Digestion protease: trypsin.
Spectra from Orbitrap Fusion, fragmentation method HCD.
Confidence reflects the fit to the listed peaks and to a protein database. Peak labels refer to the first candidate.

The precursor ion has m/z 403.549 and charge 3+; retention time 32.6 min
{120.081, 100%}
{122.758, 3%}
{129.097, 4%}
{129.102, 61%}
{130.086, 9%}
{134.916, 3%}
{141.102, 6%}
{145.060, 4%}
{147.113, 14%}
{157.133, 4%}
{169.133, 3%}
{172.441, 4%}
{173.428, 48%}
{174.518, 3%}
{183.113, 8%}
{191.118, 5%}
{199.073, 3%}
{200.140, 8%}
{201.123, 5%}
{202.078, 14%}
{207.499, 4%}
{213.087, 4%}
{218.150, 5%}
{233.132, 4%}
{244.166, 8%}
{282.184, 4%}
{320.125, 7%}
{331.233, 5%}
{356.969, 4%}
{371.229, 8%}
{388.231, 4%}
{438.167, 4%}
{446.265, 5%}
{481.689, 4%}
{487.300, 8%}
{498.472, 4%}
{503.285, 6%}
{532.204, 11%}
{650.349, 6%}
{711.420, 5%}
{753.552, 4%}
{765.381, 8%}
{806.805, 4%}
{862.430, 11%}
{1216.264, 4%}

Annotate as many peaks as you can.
[(120.081, "Imm-F"), (129.102, "y1-H2O"), (130.086, "y1-NH3"), (147.113, "y1"), (191.118, "a2"), (200.140, "y2-H2O"), (201.123, "y2-NH3"), (218.150, "y2"), (320.125, "int DFG"), (331.233, "y3"), (446.265, "y4"), (503.285, "y5"), (532.204, "int PDFGD"), (650.349, "y6"), (765.381, "y7"), (862.430, "y8")]

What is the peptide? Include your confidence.
FAKPDFGDLAK
Confidence: 99%

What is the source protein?
PRA1 family protein (PRAF3, B5X775, Salmo salar), residues 22 to 32.

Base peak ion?
Ion: Imm-F. m/z: 120.081. Corresponds to the immonium ion of phenylalanine.

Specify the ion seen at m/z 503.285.
m/z 503.285 is identified as y5, representing the last 5 residues (GDLAK), charge 1+.

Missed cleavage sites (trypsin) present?
Missed sites: 0.